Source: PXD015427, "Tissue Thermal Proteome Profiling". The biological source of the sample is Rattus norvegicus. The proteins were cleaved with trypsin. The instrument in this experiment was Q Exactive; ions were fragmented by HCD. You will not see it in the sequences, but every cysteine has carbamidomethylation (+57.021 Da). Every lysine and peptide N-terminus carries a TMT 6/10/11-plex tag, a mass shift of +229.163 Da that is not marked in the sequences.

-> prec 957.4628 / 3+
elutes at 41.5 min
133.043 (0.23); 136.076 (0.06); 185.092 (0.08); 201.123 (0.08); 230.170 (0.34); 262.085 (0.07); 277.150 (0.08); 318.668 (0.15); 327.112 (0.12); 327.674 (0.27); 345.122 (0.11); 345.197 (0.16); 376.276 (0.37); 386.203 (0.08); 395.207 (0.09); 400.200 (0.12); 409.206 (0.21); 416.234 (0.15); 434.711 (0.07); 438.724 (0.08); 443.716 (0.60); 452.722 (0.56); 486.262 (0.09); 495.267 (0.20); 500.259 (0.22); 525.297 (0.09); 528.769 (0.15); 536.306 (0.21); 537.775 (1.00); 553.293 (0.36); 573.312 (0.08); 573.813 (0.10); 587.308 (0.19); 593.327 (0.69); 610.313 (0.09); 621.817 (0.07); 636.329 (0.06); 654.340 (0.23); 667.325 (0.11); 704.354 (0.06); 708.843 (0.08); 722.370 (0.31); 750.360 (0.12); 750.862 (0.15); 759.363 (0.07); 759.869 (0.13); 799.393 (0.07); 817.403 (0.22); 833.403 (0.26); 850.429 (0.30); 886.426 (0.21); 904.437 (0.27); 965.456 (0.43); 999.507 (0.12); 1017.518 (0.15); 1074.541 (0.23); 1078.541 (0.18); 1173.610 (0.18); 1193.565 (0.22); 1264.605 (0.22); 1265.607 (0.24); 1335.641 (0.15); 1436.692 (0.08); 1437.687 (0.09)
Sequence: DAHTYSIGVCTTAADLDQEGCK
Estimated confidence: secure, 99%
Other contenders: n/a
Mods: only the fixed ones | Precursor error: +1.3 ppm | Explained intensity: 87% | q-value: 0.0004 | Protein match: Cation-independent mannose-6-phosphate receptor (Igf2r, G3V824) | Species: Rattus norvegicus | Observed mass: 2869.367 Da | Residues whose order the peaks leave open: none
Ions assigned: 376.276 y1, 536.306 y2, 593.327 y3, 722.370 y4, 850.429 y5, 965.456 y6, 1078.541 y7, 1193.565 y8, 1264.605 y9, 1335.641 y10, 1436.692 y11, 345.197 b1, 416.234 b2, 553.293 b3, 277.150 b3++, 654.340 b4, 327.674 b4++, 817.403 b5, 409.206 b5++, 904.437 b6, 452.722 b6++, 1017.518 b7, 1074.541 b8, 537.775 b8++, 1173.610 b9, 587.308 b9++, 667.325 b10++, 704.354 y4-H2O, 833.403 y5-NH3, 636.329 b4-H2O, 318.668 b4-H2O++, 799.393 b5-H2O, 400.200 b5-H2O++, 886.426 b6-H2O, 443.716 b6-H2O++, 999.507 b7-H2O, 500.259 b7-H2O++, 528.769 b8-H2O++, 708.843 b11-H2O++, 759.363 b12-H2O++, 525.297 a3, 201.123 int. SI, 262.085 int. CT, 133.043 immonium C(cam), 136.076 immonium Y, 230.170 cleaved tag, 1265.607 y9 M+1, 1437.687 y11 M+1